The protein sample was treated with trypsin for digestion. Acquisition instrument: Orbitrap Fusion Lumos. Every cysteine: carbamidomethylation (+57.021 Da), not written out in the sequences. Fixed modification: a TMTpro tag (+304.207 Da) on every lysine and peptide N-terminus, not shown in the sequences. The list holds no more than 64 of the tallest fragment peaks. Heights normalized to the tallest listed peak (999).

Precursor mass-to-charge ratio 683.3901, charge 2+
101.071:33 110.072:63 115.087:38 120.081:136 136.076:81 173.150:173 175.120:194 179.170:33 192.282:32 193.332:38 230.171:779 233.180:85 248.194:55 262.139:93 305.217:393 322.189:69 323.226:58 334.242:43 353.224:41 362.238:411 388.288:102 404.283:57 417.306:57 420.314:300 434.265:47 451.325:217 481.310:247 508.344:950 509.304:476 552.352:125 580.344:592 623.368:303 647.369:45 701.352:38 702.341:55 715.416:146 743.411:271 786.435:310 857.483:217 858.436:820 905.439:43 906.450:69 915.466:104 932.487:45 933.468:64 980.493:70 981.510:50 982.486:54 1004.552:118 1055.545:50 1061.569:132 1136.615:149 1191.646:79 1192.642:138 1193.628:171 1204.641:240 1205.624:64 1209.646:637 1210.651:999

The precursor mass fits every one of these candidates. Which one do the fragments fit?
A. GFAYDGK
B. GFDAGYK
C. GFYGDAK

Best fit: A

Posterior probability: 99%
Ion assignments: 120.081 is immonium F, 136.076 is immonium Y, 305.217 is cleaved tag, 334.242 is a1, 362.238 is b1, 451.325 is y1, 481.310 is a2, 508.344 is y2, 509.304 is b2, 552.352 is a3, 580.344 is b3, 623.368 is y3, 715.416 is a4, 743.411 is b4, 786.435 is y4, 857.483 is y5, 858.436 is b5, 915.466 is b6, 1004.552 is y6